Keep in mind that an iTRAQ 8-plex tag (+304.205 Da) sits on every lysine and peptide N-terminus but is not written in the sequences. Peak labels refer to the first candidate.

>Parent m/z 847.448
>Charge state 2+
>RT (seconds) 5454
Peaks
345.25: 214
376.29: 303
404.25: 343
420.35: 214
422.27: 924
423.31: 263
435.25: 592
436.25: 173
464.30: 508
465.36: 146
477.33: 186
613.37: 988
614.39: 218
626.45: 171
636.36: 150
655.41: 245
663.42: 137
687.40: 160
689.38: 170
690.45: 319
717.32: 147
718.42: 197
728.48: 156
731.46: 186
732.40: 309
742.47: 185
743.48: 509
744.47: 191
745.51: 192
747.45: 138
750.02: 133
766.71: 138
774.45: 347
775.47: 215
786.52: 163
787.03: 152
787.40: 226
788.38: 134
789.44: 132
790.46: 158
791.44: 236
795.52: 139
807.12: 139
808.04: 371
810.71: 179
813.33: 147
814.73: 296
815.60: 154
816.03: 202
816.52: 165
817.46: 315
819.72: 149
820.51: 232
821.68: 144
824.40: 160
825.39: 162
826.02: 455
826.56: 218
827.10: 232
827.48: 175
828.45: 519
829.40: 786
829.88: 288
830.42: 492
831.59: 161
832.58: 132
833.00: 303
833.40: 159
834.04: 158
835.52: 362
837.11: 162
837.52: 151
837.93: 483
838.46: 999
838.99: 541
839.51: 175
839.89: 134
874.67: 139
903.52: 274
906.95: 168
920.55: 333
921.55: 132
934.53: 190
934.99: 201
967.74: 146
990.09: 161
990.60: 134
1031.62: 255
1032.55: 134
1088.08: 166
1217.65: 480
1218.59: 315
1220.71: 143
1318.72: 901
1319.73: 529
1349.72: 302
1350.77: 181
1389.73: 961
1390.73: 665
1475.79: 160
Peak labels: y3 +LGR = 345.25, y7 = 687.40, y8 +S = 774.45, y10 +QE = 1031.62, y11 +W = 1217.65, y12 +T = 1318.72, b1 +A = 376.29, b2 +T = 477.33, b3 +W = 663.42, b4 +Q = 791.44, b5 +E = 920.55, b9 = 1220.71, b10 +E = 1349.72, b6-NH3 = 990.60, y9 or b5-NH3 = 903.52, precursor-H2O^2 = 838.46, y8 M+1 = 775.47, b5 M+1 = 921.55, y10 M+1 = 1032.55, y11 M+1 = 1218.59, y12 M+1 = 1319.73, b10 M+1 = 1350.77
Best hit: ATWQESGGVELGR (0.99)
Monoisotopic mass: 1692.8738 Da; Cleavages seen: 8 of 12; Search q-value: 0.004; Source protein: Insulin receptor substrate 1 (Irs1, P35569); Location: 946-958; Neutral mass: 1692.881 Da

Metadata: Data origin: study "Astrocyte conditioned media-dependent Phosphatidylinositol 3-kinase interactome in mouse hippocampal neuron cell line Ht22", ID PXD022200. Source organism: Mus musculus. Experimental condition: strain: Ht22; material: cells; extract: PI3K p85 immunoprecipitate; mixed channels: astrocyte conditioned media x3, cell-free media x3, blocking-peptide negative control. Proteins were cut into peptides with trypsin. Instrument used: Orbitrap Fusion. Fragmentation used: CID. Fragments were measured at unit resolution, so match them within 0.5 m/z.